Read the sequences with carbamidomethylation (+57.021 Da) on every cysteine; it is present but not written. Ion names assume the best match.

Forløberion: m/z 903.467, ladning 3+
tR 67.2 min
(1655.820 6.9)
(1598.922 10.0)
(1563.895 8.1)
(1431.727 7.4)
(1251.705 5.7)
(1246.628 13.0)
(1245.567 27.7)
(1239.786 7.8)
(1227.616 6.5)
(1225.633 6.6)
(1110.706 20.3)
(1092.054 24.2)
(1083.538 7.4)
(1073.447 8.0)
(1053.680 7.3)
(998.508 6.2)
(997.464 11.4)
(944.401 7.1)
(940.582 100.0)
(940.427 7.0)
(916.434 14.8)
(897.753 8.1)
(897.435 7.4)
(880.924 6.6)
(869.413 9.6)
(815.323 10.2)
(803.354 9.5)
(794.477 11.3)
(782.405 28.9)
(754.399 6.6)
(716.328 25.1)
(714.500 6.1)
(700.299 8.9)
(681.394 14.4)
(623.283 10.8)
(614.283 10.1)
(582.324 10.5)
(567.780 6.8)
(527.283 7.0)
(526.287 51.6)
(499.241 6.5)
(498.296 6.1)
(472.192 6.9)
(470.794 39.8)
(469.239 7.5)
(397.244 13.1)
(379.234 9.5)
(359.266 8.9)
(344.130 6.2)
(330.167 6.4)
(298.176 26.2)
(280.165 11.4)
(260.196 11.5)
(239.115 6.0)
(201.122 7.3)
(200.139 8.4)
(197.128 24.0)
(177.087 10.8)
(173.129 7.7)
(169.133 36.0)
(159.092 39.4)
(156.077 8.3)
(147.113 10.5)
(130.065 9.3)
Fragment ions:
m/z 147.113: y(1) +K
m/z 260.196: y(2) +I
m/z 359.266: y(3) +V
m/z 940.582: y(7)
m/z 470.794: y(7)++
m/z 1092.054: y(18)++
m/z 197.128: b(2) +PV
m/z 298.176: b(3) +T
m/z 397.244: b(4) +V
m/z 526.287: b(5) +E
m/z 869.413: b(8) +PMD
m/z 997.464: b(9) +Q
m/z 1083.538: y(18)-NH3++
m/z 280.165: b(3)-H2O
m/z 379.234: b(4)-H2O
m/z 169.133: a(2)
m/z 498.296: a(5)
m/z 173.129: int. VT-CO
m/z 201.122: int. VT
m/z 330.167: int. TVE
m/z 344.130: int. PMD
m/z 469.239: int. PEK(gg)
m/z 472.192: int. PMDQ
m/z 582.324: int. LPEK(gg)
m/z 681.394: int. PEK(gg)LV
m/z 700.299: int. PMDQLD
m/z 794.477: int. PEK(gg)LVI
m/z 527.283: b(5) 13C
Likeliest peptide: PVTVEPMDQLDDEEGLPEK(gg)LVIK
Confidence in the match: 0.90
Alternatives: -
Mods: a diglycine remnant of ubiquitin on K19
Elemental formula: C118H194N28O42S
Calculated monoisotopic mass: 2707.3626 Da
From protein: Non-POU domain-containing octamer-binding protein (NONO, Q15233)
Species: Homo sapiens

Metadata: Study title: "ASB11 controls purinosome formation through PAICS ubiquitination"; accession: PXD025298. The sample was prepared from Homo sapiens. The sample was digested using trypsin. The fragmentation method was HCD.